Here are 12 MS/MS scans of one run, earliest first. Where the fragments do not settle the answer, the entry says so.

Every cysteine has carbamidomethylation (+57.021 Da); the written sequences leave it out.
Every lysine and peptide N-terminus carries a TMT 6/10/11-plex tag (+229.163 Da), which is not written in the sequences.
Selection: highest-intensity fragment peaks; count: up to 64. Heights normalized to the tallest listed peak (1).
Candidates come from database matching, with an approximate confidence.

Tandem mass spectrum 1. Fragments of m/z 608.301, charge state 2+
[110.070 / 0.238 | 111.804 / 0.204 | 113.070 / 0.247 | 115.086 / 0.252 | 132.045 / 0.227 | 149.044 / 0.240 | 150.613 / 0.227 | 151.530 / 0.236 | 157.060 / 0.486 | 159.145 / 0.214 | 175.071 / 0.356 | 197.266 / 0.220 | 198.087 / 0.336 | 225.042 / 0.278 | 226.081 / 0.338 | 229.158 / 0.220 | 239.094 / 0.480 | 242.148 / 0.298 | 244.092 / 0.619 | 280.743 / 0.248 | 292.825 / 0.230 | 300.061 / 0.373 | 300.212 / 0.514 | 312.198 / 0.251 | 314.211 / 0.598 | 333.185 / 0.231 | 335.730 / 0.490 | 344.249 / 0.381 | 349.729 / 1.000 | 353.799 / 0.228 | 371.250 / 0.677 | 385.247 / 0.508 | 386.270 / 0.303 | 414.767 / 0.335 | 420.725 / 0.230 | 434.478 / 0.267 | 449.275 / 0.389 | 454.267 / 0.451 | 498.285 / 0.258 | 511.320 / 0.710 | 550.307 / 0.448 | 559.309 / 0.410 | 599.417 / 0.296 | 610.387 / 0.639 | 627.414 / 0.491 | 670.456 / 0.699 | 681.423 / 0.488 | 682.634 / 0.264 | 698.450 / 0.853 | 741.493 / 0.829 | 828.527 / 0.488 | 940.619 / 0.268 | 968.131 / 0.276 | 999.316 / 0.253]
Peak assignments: 386.270 -> b1, 627.414 -> b4, 698.450 -> b5, 349.729 -> b5^2+, 385.247 -> b6^2+, 175.071 -> y2-H3PO4, 511.320 -> b3-NH3, 610.387 -> b4-NH3, 681.423 -> b5-NH3, 599.417 -> a4, 670.456 -> a5, 559.309 -> precursor-H3PO4^2+, 242.148 -> int. AAV
Best candidate: RAAVAASSS(ph)S [0.95]

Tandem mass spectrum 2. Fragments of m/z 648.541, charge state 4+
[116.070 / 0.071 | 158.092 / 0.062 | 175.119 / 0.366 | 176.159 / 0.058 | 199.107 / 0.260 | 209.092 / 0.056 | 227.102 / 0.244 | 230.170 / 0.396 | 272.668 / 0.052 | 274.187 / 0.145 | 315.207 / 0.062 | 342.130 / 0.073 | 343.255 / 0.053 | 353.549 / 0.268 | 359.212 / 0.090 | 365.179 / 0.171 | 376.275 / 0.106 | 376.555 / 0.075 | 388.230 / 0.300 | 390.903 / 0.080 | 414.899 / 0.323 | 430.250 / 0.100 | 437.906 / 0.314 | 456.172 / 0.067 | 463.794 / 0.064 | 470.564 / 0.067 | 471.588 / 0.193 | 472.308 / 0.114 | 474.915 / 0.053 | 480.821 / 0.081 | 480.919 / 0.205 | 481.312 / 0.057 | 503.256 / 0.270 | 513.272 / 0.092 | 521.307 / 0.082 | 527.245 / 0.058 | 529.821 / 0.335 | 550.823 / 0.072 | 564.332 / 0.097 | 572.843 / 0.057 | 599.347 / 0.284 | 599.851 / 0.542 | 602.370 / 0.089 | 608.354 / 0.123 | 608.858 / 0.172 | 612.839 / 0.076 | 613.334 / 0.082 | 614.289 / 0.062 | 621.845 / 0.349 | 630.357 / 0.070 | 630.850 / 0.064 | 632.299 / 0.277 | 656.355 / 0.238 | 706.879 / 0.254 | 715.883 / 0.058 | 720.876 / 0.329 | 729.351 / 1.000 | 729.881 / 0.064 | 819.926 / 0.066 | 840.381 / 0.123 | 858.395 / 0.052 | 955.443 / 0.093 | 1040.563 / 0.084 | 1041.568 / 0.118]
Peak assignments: 175.119 -> y1, 274.187 -> y2, 388.230 -> y3, 503.256 -> y4, 632.299 -> y5, 729.351 -> y6, 365.179 -> y6^2+, 858.395 -> y7, 955.443 -> y8, 472.308 -> b4^2+, 315.207 -> b4^3+, 529.821 -> b5^2+, 353.549 -> b5^3+, 158.092 -> y1-NH3, 614.289 -> y5-H2O, 840.381 -> y7-H2O, 463.794 -> b4-NH3^2+, 521.307 -> b5-NH3^2+, 564.332 -> b6-H3PO4^2+, 621.845 -> b7-H3PO4^2+, 199.107 -> int. EP-CO, 209.092 -> int. EP-H2O, 227.102 -> int. EP, 342.130 -> int. PED, 456.172 -> int. PEDN, 230.170 -> whole tag
Best candidate: RKAEDS(ph)DS(ph)EPEPEDNVR [0.99]
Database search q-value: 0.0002

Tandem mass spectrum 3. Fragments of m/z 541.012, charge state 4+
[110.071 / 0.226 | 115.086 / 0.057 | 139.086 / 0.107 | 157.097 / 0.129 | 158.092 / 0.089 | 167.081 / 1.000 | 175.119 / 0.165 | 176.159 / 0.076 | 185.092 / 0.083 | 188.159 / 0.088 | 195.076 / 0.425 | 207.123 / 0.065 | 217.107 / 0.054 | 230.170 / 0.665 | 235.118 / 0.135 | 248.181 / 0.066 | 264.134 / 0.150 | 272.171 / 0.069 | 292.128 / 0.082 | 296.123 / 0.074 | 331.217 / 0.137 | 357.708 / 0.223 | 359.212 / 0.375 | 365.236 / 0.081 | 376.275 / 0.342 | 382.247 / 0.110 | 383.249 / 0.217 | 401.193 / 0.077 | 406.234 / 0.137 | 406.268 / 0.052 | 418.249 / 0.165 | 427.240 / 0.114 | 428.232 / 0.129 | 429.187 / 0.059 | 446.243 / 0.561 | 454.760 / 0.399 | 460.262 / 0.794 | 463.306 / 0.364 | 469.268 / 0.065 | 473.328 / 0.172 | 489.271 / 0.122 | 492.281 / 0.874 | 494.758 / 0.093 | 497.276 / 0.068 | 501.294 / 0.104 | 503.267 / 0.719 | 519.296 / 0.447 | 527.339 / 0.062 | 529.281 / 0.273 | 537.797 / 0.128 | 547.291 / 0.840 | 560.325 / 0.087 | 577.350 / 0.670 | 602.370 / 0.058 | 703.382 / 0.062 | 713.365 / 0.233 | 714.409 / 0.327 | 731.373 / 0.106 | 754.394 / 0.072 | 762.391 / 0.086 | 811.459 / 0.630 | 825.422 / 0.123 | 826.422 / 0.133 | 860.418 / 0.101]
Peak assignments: 376.275 -> y1, 463.306 -> y2, 577.350 -> y3, 714.409 -> y4, 357.708 -> y4^2+, 811.459 -> y5, 406.234 -> y5^2+, 454.760 -> y6^2+, 359.212 -> b1, 446.243 -> b2, 547.291 -> b3, 731.373 -> b5, 860.418 -> b6, 560.325 -> y3-NH3, 489.271 -> y7-H3PO4^2+, 537.797 -> y8-H3PO4^2+, 428.232 -> b2-H2O, 529.281 -> b3-H2O, 713.365 -> b5-H2O, 331.217 -> a1, 418.249 -> a2, 519.296 -> a3, 703.382 -> a5, 157.097 -> int. PS-CO, 167.081 -> int. PS-H2O, 185.092 -> int. PS, 207.123 -> int. PH-CO, 235.118 -> int. PH, 110.071 -> immonium H, 230.170 -> whole tag
Best candidate: ESTPSEEPS(ph)PPHNSK [0.99]
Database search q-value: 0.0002

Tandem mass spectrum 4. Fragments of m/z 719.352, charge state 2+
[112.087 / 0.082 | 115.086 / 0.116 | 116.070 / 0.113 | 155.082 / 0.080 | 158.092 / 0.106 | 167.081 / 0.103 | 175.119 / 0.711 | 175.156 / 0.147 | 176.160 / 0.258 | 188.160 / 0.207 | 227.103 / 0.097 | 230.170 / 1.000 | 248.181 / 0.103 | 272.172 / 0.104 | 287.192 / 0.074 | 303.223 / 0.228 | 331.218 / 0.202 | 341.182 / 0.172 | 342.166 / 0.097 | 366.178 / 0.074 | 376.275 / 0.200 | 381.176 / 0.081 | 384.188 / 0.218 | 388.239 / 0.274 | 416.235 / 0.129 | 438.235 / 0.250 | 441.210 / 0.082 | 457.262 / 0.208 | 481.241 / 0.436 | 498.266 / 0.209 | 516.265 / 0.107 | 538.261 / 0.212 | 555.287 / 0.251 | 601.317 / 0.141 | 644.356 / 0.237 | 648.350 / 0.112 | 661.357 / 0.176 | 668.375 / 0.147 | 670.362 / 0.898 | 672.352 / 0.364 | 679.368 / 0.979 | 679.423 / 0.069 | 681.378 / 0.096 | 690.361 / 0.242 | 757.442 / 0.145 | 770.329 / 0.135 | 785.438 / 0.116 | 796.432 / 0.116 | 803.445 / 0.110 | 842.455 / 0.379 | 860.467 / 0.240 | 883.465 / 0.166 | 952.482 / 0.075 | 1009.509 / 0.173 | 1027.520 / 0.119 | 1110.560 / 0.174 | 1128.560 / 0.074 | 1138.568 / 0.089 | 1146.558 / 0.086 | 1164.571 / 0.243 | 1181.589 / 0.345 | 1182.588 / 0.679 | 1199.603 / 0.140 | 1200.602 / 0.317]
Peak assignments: 175.119 -> y1, 498.266 -> y4, 555.287 -> y5, 668.375 -> y6, 796.432 -> y8, 883.465 -> y9, 331.218 -> b1, 388.239 -> b2, 770.329 -> b6, 158.092 -> y1-NH3, 384.188 -> y3-NH3, 481.241 -> y4-NH3, 538.261 -> y5-NH3, 952.482 -> y10-H3PO4, 1009.509 -> y11-H3PO4, 457.262 -> b3-H3PO4, 601.317 -> b5-H3PO4, 672.352 -> b6-H3PO4, 785.438 -> b7-H3PO4, 842.455 -> b8-H3PO4, 303.223 -> a1, 670.362 -> precursor-H3PO4^2+, 155.082 -> int. GP, 227.103 -> int. PE, 381.176 -> int. GPPE, 112.087 -> immonium R-NH3, 230.170 -> whole tag
Best candidate: TGS(ph)SGALGPPER [0.98]
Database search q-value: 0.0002

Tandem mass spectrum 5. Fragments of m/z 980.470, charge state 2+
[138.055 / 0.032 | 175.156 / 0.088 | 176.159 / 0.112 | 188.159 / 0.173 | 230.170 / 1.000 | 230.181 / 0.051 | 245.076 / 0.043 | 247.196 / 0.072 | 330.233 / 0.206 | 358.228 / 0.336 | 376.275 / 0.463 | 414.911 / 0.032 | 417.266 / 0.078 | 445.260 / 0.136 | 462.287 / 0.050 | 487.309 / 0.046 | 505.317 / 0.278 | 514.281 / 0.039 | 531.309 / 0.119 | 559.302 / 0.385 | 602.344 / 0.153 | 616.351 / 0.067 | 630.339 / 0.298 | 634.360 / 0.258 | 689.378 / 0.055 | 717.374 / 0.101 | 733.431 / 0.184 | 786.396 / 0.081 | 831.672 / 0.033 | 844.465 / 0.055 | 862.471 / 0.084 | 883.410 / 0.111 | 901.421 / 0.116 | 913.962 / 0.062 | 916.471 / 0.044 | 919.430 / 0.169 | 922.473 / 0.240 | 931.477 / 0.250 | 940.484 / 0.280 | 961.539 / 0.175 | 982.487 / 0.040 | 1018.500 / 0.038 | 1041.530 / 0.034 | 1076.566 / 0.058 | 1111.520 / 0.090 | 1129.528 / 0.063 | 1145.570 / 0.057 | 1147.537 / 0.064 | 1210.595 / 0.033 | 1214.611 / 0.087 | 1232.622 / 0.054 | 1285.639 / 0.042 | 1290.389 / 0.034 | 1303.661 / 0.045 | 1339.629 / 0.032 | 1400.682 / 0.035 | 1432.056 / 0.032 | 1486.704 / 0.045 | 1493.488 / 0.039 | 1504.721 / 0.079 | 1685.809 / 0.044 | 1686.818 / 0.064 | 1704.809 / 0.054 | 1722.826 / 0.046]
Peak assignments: 376.275 -> y1, 505.317 -> y2, 634.360 -> y3, 733.431 -> y4, 862.471 -> y5, 961.539 -> y6, 1076.566 -> y7, 358.228 -> b1, 445.260 -> b2, 559.302 -> b3, 630.339 -> b4, 717.374 -> b5, 487.309 -> y2-H2O, 616.351 -> y3-H2O, 844.465 -> y5-H2O, 1232.622 -> y9-H3PO4, 1303.661 -> y10-H3PO4, 1504.721 -> y12-H3PO4, 786.396 -> b6-H3PO4, 901.421 -> b7-H3PO4, 1129.528 -> b9-H3PO4, 330.233 -> a1, 417.266 -> a2, 531.309 -> a3, 602.344 -> a4, 689.378 -> a5, 931.477 -> precursor-H3PO4^2+, 230.170 -> whole tag
Best candidate: QSNASS(ph)DVEVEEK [0.98]
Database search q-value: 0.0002

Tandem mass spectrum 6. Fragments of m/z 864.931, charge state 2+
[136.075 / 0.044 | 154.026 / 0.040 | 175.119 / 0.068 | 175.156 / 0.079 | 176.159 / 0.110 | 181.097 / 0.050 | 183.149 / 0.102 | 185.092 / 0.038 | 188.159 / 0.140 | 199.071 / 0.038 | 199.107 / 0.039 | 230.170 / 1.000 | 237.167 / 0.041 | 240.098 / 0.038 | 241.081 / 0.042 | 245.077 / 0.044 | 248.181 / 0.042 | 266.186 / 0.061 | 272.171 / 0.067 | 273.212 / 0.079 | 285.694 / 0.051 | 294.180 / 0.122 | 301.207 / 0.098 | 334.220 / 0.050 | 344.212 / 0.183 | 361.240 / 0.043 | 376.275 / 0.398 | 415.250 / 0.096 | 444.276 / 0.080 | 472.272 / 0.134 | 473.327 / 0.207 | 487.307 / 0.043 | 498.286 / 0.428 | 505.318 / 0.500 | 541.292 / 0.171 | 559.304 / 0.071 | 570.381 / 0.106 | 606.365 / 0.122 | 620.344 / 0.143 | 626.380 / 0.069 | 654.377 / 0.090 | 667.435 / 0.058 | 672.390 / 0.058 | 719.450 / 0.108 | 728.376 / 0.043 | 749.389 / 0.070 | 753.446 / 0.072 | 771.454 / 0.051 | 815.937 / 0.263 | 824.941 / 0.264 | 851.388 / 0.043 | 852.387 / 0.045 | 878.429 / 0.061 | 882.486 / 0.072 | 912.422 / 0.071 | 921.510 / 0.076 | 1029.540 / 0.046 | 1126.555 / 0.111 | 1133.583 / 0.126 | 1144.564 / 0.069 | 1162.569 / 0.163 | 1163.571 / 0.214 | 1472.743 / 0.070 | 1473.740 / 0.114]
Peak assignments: 376.275 -> y1, 505.318 -> y2, 606.365 -> y3, 719.450 -> y4, 921.510 -> y6, 1133.583 -> y8, 301.207 -> b1, 415.250 -> b2, 487.307 -> y2-H2O, 498.286 -> b3-H3PO4, 912.422 -> b7-H3PO4, 1126.555 -> b9-H3PO4, 273.212 -> a1, 815.937 -> precursor-H3PO4^2+, 230.170 -> whole tag
Best candidate: ANT(ph)PDSDITEK [0.99]
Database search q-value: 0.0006

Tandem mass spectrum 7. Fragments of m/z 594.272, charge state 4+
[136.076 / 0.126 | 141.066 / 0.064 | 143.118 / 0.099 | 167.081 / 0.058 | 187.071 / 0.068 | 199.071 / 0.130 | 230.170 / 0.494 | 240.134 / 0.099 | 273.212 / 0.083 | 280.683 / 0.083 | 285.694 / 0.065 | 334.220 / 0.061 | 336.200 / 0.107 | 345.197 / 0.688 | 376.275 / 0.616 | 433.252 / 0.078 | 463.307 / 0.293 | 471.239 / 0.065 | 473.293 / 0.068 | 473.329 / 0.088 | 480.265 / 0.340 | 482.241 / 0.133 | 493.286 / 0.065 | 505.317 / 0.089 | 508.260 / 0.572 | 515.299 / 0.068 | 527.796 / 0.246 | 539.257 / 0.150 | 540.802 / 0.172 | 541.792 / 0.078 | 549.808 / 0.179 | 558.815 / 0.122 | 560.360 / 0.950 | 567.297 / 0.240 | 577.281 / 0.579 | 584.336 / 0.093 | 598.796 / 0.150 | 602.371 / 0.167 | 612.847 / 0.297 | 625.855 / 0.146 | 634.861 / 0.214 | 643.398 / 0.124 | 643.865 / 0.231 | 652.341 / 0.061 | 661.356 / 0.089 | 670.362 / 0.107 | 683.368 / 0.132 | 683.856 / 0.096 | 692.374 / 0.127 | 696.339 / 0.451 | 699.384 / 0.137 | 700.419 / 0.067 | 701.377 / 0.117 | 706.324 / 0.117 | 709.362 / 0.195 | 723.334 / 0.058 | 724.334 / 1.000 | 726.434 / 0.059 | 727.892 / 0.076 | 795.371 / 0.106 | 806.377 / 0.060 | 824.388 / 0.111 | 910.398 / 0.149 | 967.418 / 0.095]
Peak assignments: 376.275 -> y1, 463.307 -> y2, 560.360 -> y3, 280.683 -> y3^2+, 345.197 -> b1, 508.260 -> b2, 724.334 -> b4, 795.371 -> b5, 910.398 -> b6, 967.418 -> b7, 643.398 -> y4-H3PO4, 515.299 -> y7-H3PO4^2+, 598.796 -> y8-H3PO4^2+, 683.856 -> y10-H3PO4^2+, 577.281 -> b3-H2O, 706.324 -> b4-H2O, 480.265 -> a2, 567.297 -> a3, 696.339 -> a4, 187.071 -> int. AD, 136.076 -> immonium Y, 230.170 -> whole tag
Best candidate: DYSEADGLS(ph)ERTT(ph)PSK [0.80]; DYSEADGLSERT(ph)T(ph)PSK [0.15]; DYSEADGLS(ph)ERT(ph)TPSK [0.05]
The peaks do not settle the modification site.

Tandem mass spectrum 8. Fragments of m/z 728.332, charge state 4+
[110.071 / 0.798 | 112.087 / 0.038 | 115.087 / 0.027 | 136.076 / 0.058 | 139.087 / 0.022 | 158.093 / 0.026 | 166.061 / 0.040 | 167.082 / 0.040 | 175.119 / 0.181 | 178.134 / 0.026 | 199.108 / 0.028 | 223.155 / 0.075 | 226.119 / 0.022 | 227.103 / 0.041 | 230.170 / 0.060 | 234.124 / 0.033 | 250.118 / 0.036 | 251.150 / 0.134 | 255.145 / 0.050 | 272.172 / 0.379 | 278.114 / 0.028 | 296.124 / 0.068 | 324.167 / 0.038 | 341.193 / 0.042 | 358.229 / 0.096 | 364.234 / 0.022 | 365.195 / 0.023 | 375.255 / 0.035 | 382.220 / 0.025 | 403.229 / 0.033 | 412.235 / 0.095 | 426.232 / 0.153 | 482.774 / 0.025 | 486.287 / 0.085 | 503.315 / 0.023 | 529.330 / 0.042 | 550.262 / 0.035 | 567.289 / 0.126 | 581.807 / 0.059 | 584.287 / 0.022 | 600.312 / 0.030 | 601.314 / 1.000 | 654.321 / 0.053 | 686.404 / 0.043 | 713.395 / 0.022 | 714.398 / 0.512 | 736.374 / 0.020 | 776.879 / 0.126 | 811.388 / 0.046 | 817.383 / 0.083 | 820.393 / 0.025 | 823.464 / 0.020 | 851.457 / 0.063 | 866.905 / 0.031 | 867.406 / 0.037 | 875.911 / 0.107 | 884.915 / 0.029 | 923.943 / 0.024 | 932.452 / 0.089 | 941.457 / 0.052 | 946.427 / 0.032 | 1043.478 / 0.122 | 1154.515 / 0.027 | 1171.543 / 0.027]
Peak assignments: 175.119 -> y1, 272.172 -> y2, 358.229 -> b1, 486.287 -> b2, 601.314 -> b3, 714.398 -> b4, 851.457 -> b5, 426.232 -> b5^2+, 482.774 -> b6^2+, 158.093 -> y1-NH3, 255.145 -> y2-NH3, 341.193 -> y3-H3PO4, 567.289 -> y5-H3PO4, 654.321 -> y6-H3PO4, 817.383 -> y7-H3PO4, 946.427 -> y8-H3PO4, 1043.478 -> y9-H3PO4, 1171.543 -> y10-H3PO4, 776.879 -> y13-H3PO4^2+, 584.287 -> b3-NH3, 581.807 -> b8-H3PO4^2+, 686.404 -> a4, 823.464 -> a5, 199.108 -> int. PE-CO, 223.155 -> int. LH-CO, 226.119 -> int. PQ, 227.103 -> int. PE, 251.150 -> int. LH, 364.234 -> int. LHL, 382.220 -> int. PQR, 736.374 -> int. PQRQPE, 110.071 -> immonium H, 112.087 -> immonium R-NH3, 136.076 -> immonium Y, 230.170 -> whole tag
Best candidate: QQDLHLES(ph)PQRQPEYSPES(ph)PR [0.99]

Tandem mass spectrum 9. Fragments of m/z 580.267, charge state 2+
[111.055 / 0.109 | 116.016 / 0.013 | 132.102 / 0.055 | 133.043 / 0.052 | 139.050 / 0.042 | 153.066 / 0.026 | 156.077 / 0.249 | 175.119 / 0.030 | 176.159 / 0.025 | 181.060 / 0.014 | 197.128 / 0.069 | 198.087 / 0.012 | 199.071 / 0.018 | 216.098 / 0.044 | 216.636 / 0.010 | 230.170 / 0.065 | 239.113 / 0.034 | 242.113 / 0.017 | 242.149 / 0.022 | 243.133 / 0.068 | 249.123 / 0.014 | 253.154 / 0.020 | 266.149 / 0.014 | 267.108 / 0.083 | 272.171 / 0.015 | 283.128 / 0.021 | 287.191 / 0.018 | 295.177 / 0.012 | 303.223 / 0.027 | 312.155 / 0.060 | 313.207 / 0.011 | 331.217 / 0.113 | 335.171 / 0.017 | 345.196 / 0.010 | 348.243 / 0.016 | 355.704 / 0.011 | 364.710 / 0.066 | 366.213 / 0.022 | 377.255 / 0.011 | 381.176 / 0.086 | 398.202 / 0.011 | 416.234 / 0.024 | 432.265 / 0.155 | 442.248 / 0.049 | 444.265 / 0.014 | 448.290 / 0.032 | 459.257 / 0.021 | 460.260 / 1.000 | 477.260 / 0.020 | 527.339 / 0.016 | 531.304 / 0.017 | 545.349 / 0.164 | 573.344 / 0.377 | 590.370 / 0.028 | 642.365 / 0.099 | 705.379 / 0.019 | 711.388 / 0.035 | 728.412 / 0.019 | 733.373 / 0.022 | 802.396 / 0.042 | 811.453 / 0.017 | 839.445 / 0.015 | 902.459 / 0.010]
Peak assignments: 132.102 -> y1, 331.217 -> b1, 460.260 -> b2, 573.344 -> b3, 733.373 -> b4, 242.149 -> y2-H2O, 243.133 -> y2-NH3, 442.248 -> b2-H2O, 802.396 -> b5-H3PO4, 303.223 -> a1, 432.265 -> a2, 545.349 -> a3, 705.379 -> a4, 133.043 -> immonium C(cam), 230.170 -> whole tag
Best candidate: TEICS(ph)QL [0.99]
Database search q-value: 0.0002

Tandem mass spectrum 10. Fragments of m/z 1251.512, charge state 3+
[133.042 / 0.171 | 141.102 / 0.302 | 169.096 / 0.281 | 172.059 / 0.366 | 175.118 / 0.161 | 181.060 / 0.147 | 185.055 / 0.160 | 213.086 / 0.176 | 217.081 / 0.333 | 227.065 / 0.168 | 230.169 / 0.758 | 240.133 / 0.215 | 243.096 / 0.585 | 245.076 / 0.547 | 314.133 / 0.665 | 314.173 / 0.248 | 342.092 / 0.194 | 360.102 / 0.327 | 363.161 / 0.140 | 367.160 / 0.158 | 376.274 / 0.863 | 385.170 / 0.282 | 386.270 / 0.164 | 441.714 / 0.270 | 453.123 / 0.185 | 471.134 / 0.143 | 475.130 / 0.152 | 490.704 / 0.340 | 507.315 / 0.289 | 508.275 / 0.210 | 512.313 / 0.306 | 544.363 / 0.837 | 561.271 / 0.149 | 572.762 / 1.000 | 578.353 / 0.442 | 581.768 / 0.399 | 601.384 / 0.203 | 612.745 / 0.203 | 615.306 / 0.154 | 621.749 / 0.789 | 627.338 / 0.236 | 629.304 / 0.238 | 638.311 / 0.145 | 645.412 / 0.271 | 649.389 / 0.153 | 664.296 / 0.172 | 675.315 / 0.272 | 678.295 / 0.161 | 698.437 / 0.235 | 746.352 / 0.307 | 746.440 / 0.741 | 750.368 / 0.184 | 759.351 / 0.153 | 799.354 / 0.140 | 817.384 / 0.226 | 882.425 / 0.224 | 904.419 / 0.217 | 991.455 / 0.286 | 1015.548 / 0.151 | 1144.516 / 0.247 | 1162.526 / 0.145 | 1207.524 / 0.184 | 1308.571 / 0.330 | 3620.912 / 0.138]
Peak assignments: 175.118 -> y1, 561.271 -> y5, 675.315 -> y7, 746.352 -> y8, 817.384 -> y9, 904.419 -> y10, 991.455 -> y11, 1207.524 -> y13, 1308.571 -> y14, 386.270 -> b1, 363.161 -> b4^2+, 512.313 -> b3-H3PO4, 627.338 -> b4-H3PO4, 314.173 -> b4-H3PO4^2+, 490.704 -> b7-H3PO4^2+, 621.749 -> b9-H3PO4^2+, 678.295 -> b10-H3PO4^2+, 799.354 -> b12-H3PO4^2+, 133.042 -> immonium C(cam), 230.169 -> whole tag
Best candidate: RGS(ph)DAS(ph)DFDLLETQSACSDTSESSAAGGQGNSR [0.70]; RGS(ph)DASDFDLLETQSACS(ph)DTSESSAAGGQGNSR [0.10]; RGS(ph)DASDFDLLETQS(ph)ACSDTSESSAAGGQGNSR [0.10]; RGS(ph)DASDFDLLET(ph)QSACSDTSESSAAGGQGNSR [0.05]
The peaks do not settle the modification site.

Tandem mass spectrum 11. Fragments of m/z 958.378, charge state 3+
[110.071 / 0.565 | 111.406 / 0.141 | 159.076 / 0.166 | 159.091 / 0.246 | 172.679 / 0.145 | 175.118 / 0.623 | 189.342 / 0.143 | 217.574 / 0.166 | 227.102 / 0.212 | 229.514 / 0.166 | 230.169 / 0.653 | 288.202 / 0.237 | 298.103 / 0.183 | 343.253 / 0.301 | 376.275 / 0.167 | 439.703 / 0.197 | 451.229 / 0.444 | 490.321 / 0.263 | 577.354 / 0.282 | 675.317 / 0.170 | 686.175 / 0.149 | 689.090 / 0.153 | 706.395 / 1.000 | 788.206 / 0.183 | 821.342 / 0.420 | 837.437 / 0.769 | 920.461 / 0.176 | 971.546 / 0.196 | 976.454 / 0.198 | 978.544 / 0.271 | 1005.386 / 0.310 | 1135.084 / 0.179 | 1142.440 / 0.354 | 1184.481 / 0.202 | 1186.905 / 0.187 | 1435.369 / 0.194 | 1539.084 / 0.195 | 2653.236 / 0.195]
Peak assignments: 175.118 -> y1, 451.229 -> y3, 343.253 -> b1, 490.321 -> b2, 577.354 -> b3, 706.395 -> b4, 837.437 -> b5, 821.342 -> y7-H3PO4, 159.076 -> int. SA, 227.102 -> int. PE, 110.071 -> immonium H, 230.169 -> whole tag
Best candidate: IFSEMPEGESAQHS(ph)DGES(ph)DFER [0.55]; IFSEMPEGES(ph)AQHSDGES(ph)DFER [0.35]
The peaks do not settle the modification site.

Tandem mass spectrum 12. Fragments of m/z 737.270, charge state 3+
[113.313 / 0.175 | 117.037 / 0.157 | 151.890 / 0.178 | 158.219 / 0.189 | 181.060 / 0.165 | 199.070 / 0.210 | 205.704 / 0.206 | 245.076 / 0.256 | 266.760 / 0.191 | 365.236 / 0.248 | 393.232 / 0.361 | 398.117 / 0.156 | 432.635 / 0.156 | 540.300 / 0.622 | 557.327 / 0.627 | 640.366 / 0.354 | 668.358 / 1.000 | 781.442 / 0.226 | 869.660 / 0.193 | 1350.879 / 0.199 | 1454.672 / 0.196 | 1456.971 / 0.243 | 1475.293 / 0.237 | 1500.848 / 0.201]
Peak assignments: 393.232 -> b1, 540.300 -> b2, 668.358 -> b3, 781.442 -> b4, 245.076 -> y2-H2O, 365.236 -> a1, 640.366 -> a3
Best candidate: YFQIS(ph)QDEDES(ph)ESED [0.35]; YFQIS(ph)QDEDESES(ph)ED [0.35]; YFQISQDEDES(ph)ES(ph)ED [0.20]
The peaks do not settle the modification site.

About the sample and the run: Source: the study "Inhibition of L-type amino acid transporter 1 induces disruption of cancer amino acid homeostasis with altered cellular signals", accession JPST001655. Sample origin: Homo sapiens. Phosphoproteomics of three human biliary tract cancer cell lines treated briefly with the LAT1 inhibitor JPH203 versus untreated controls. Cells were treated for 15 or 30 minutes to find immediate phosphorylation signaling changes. Recorded for this sample: material: biliary tract cancer cells; strain: KKU-100; time: 30 min; extract: Fe(III)-IMAC phosphopeptide enrichment. The proteins had been digested by trypsin. Instrument for these spectra: Q Exactive.